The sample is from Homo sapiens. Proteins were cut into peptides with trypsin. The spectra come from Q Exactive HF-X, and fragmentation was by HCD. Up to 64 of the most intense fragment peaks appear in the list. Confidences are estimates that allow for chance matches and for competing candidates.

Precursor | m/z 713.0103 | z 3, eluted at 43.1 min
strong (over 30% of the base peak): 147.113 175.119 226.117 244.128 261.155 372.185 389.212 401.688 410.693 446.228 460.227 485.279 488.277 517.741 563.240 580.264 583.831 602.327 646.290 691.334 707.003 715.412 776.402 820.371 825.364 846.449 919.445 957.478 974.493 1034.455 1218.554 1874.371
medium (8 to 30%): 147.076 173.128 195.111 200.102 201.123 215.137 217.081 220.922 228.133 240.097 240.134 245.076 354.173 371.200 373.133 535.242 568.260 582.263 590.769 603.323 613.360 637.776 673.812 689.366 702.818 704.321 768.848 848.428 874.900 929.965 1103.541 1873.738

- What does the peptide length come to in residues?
  The peptide has 18 residues.

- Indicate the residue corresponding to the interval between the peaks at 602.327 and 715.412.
  The gap comes to 113.085. The residue that fits is leucine or isoleucine (L/I), residue mass 113.084.

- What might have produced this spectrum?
  GRMSMKEVDEQMLNVQNK, 99%

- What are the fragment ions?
  y2 261.155
y6 715.412
y7 846.449
y5 602.327
b5 563.240
y1 147.113
b8^2 460.227
b9^2 517.741
b7^2 410.693
b6 691.334
y3-NH3 372.185
y3 389.212
b14^2 825.364
b7-H2O^2 401.688
y4 488.277
b7 820.371
precursor-H2O^3 707.003
y10 1218.554
b11^2 646.290
b8 919.445
y8 974.493
y8-NH3 957.478
y2-NH3 244.128
b15^2 874.900
y3-H2O 371.200
y9 1103.541
internal LN 228.133
internal DE 245.076
b11-NH3^2 637.776
internal DEQ 373.133
y3^2 195.111
internal DE-CO 217.081
b10^2 582.263
a5 535.242
b12-H2O^2 702.818

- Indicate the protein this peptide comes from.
  Tubulin beta-4B chain (TUBB4B, P68371), residues 319 to 336 (other genes whose proteins hold it: 3).

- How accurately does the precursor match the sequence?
  The theoretical m/z is 713.0115, which gives an error of -1.6 ppm.

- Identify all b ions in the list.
  b5, b6, b7, b8, b9, b10, b11, b14 and b15.

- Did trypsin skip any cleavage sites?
  Cleavage was missed after R2 and K6, for a total of 2.